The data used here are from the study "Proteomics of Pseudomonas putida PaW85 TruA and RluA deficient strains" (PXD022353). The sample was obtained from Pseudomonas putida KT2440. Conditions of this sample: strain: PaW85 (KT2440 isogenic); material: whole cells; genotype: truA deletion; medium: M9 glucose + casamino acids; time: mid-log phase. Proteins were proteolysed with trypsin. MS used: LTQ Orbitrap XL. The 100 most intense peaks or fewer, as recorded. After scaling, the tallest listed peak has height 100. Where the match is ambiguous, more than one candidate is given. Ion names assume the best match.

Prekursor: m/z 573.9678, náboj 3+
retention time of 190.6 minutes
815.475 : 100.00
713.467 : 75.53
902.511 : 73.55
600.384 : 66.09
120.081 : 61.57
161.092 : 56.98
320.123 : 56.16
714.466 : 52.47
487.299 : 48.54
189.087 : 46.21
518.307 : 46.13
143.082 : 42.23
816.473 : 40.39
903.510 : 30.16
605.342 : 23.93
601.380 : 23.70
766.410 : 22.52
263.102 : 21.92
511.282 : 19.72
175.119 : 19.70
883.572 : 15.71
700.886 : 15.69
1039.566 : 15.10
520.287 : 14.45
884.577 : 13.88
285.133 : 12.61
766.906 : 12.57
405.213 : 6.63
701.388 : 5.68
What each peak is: 175.119 is y1, 518.307 is y4, 605.342 is y5, 815.475 is y7, 902.511 is y8, 1039.566 is y9, 520.287 is y9^2, 700.886 is y12^2, 766.410 is y13^2, 189.087 is b2, 320.123 is b3, 511.282 is y9-H2O^2, 161.092 is a2, 285.133 is int(FH), 120.081 is imm. F, 701.388 is y12^2 iso1, 766.906 is y13^2 iso1, 816.473 is y7 iso1, 903.510 is y8 iso1
Possible sequences:
1. STMTLFHSPLSPFVR - 99%
Modifications: none
Monoisotopic mass: 1718.8814 Da
Mass error: +0.1 ppm
Backbone bonds with an ion: 8 of 14
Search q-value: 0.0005
Taxon: Pseudomonas putida
Observed mass: 1718.882 Da